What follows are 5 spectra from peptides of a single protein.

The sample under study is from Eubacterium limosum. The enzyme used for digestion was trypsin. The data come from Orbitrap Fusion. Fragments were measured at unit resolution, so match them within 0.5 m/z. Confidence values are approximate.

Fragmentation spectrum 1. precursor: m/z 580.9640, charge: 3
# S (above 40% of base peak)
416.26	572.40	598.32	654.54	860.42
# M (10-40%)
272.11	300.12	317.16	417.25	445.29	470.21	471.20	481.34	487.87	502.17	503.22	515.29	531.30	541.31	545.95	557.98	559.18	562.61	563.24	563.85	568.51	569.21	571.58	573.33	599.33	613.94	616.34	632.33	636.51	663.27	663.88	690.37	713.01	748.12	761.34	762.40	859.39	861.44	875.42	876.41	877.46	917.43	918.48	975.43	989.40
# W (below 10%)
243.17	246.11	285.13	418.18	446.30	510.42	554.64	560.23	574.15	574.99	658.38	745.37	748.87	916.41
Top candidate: IDAGLQPADEDTVVAAR - 0.99
Peak assignments:
- y2, 246.11
- a3, 272.11
- y3, 317.16
- y4, 416.26
- y4 M+1, 417.25
- b5, 470.21
- y5, 515.29
- b11 2+ or y11-H2O 2+, 563.24
- y11 2+, 572.40
- b6, 598.32
- b6 M+1, 599.33
- b12 2+, 613.94
- y6, 616.34
- y12 2+, 636.51
- b13-H2O 2+, 654.54
- b13 2+, 663.27
- b14 2+, 713.01
- y8, 860.42
- y8 M+1, 861.44
- y9, 975.43

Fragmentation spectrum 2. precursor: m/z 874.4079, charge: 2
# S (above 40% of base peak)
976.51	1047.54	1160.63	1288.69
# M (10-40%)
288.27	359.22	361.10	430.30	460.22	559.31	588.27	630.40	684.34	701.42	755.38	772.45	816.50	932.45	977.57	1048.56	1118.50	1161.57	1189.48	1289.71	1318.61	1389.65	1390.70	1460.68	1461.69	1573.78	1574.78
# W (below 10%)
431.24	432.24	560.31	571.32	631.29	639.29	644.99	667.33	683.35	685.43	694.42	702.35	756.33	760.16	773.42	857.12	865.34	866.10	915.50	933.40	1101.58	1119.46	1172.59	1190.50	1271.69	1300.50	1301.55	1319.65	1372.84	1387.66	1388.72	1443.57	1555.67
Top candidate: DNMVQIAC(cam)DAAEAAIR - 0.99
Peak assignments:
- y2, 288.27
- y3, 359.22
- b3, 361.10
- y4, 430.30
- y4 M+1, 431.24
- b4, 460.22
- y5, 559.31
- b5-NH3, 571.32
- b5, 588.27
- y6, 630.40
- y6 M+1, 631.29
- y12 2+, 644.99
- b6-NH3, 684.34
- b6-NH3 M+1, 685.43
- y13 2+, 694.42
- y7 or b6, 701.42
- b7-NH3, 755.38
- b7-NH3 M+1, 756.33
- y14 2+, 760.16
- b7, 772.45
- b7 M+1, 773.42
- y8, 816.50
- b8-NH3, 915.50
- b8, 932.45
- b8 M+1, 933.40
- y9, 976.51
- y9 M+1, 977.57
- y10, 1047.54
- y10 M+1, 1048.56
- b10-NH3, 1101.58
- b10, 1118.50
- b10 M+1, 1119.46
- y11, 1160.63
- y11 M+1, 1161.57
- b11-NH3, 1172.59
- b11, 1189.48
- b11 M+1, 1190.50
- y12-NH3, 1271.69
- y12, 1288.69
- y12 M+1, 1289.71
- b12-H2O, 1300.50
- b12-NH3, 1301.55
- b12, 1318.61
- b12 M+1, 1319.65
- y13, 1387.66
- y13 M+1, 1388.72
- b13, 1389.65
- b13 M+1, 1390.70
- b14-NH3, 1443.57
- b14, 1460.68
- b14 M+1, 1461.69
- b15-H2O, 1555.67
- b15, 1573.78
- b15 M+1, 1574.78

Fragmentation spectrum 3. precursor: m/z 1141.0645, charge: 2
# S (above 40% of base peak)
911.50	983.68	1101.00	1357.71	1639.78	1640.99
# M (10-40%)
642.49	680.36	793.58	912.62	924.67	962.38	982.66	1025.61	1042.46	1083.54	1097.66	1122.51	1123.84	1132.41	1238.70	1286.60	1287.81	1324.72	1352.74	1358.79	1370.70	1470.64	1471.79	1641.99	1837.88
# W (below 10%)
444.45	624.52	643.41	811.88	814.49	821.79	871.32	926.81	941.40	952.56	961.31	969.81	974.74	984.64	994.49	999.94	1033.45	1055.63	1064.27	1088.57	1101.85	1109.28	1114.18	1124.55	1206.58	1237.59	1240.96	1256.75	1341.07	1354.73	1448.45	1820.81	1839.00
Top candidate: EWPEVGLIAM(ox)NNPGDPTPSLK - 0.99
Peak assignments:
- y4, 444.45
- y6-H2O, 624.52
- y6, 642.49
- y6 M+1, 643.41
- b6-H2O, 680.36
- b7-H2O, 793.58
- y8, 814.49
- y9, 911.50
- y9 M+1, 912.62
- b8, 924.67
- y19-H2O 2+, 974.74
- y19 2+, 983.68
- y10, 1025.61
- y11-NH3, 1122.51
- b10-H2O, 1124.55
- parent-H2O 2+, 1132.41
- b11-H2O, 1238.70
- b11, 1256.75
- y12, 1286.60
- b12-H2O, 1352.74
- y13, 1357.71
- y13 M+1, 1358.79
- b12, 1370.70
- y14, 1470.64
- y14 M+1, 1471.79
- b15, 1639.78
- b17-NH3, 1820.81
- b17, 1837.88
- b17 M+1, 1839.00

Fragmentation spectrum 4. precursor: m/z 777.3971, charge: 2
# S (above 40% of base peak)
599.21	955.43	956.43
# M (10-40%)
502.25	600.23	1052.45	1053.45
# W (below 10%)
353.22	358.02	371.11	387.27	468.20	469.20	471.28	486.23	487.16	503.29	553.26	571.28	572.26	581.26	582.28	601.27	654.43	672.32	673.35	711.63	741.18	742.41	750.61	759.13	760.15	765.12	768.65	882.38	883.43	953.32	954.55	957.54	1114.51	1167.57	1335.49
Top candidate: EIQDIPWAVDPASI - 0.99
Peak assignments:
- b3, 371.11
- b4-H2O, 468.20
- b4, 486.23
- b4 M+1, 487.16
- y5, 502.25
- y5 M+1, 503.29
- a5, 571.28
- b5-H2O, 581.26
- b5, 599.21
- b5 M+1, 600.23
- y6, 601.27
- y7, 672.32
- y7 M+1, 673.35
- b7, 882.38
- b7 M+1, 883.43
- y9, 955.43
- y9 M+1, 956.43
- b9, 1052.45
- b9 M+1, 1053.45

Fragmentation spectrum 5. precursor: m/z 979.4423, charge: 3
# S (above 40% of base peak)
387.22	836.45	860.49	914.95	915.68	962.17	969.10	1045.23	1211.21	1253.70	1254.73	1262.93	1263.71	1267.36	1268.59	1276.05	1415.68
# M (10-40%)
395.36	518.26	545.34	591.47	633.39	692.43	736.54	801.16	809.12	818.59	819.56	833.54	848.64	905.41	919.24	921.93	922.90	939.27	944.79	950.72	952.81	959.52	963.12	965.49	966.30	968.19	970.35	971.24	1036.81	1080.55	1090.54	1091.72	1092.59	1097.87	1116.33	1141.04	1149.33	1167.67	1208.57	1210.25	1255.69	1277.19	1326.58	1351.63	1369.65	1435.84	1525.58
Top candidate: ELGLPEITDEEVEAGTYANGSQDMPDR - 0.99
Peak assignments:
- y3, 387.22
- b4-H2O, 395.36
- y4, 518.26
- y5, 633.39
- b16-H2O 2+, 833.54
- y8, 905.41
- b17-H2O 2+, 914.95
- b18 2+, 959.52
- b20 2+, 1045.23
- y10, 1090.54
- y10 M+1, 1091.72
- y21 2+, 1149.33
- b11-H2O, 1208.57
- b23 2+, 1210.25
- y11, 1253.70
- y23 2+, 1262.93
- b24 2+, 1276.05
- b14, 1525.58

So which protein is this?
Propanediol dehydratase (pduC, A0AAC9QSZ4).

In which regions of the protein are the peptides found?
EWPEVGLIAMNNPGDPTPSLK (22-42), DNMVQIACDAAEAAIR (149-164), IDAGLQPADEDTVVAAR (396-412), ELGLPEITDEEVEAGTYANGSQDMPDR (425-451), EIQDIPWAVDPASI (539-552).

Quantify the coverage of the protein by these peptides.
The protein has 552 residues and they cover 95 of them (17%).